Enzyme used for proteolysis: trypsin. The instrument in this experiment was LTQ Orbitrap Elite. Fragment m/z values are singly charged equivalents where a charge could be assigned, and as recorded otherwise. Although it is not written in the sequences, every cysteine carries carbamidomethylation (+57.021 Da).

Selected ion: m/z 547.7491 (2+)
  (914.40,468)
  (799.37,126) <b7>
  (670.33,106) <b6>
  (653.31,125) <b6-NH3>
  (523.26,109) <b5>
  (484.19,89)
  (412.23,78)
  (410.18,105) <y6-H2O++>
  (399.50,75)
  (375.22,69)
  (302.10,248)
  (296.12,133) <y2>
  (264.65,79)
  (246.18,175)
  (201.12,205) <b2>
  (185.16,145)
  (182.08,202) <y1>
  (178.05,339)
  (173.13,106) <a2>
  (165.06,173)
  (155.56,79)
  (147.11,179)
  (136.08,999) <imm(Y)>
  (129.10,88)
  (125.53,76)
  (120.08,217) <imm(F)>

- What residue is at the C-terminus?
  Tyrosine (Y).

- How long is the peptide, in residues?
  The peptide is 9 residues long.

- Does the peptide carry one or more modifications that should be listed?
  Modifications to report: none.

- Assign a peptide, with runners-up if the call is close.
  1. LSGHQFENY - secure, 99%

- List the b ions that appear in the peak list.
  b2, b5, b6 and b7.